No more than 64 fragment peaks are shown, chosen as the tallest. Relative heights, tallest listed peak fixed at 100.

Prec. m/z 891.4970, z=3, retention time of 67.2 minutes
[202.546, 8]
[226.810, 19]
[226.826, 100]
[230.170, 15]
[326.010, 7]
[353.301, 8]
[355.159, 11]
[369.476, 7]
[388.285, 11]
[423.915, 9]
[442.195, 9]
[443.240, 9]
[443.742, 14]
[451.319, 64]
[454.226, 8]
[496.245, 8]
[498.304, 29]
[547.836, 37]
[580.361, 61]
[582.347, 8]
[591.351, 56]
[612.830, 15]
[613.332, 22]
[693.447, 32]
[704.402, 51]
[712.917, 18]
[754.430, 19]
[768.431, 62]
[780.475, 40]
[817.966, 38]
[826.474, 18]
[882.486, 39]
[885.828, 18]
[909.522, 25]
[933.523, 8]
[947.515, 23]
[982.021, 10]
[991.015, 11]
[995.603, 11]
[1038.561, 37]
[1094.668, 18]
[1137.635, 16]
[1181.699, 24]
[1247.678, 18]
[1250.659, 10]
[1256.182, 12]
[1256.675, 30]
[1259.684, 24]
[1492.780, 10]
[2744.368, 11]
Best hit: [TMTpro]-K[TMTpro]EEVSPEQVEESLEK[TMTpro]
Match probability: 99%
Calculated monoisotopic mass: 2671.4738 Da
Mass error: -1.7 ppm
Matched intensity: 61%
Backbone bonds with an ion: 11 of 14
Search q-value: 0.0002
Neutral mass: 2671.469 Da
Order not fixed by the main ion series: K1-E3, P6-E7
Ions assigned:
int(PEQ) 355.159
int(SPEQ) 442.195
y1 451.319
int(PEQV) 454.226
b3²⁺ 498.304
b4²⁺ 547.836
y2 580.361
b5-H2O²⁺ 582.347
b5²⁺ 591.351
y3 693.447
b7²⁺ 704.402
b8²⁺ 768.431
y4 780.475
b9²⁺ 817.966
b10²⁺ 882.486
parent-NH3³⁺ 885.828
y5 909.522
b3 995.603
y6 1038.561
b4 1094.668
y7 1137.635
b5 1181.699
y8-H2O 1247.678

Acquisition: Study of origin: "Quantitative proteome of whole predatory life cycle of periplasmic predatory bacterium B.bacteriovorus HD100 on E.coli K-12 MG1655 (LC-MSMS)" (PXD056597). Organism: Bdellovibrio bacteriovorus HD100. Conditions of this sample: strain: HD100 and K-12 MG1655; material: cell pellet; genotype: wild type; medium: Ca/HEPES buffer. Digestion enzyme: trypsin. Mass spectrometer: Orbitrap Fusion Lumos.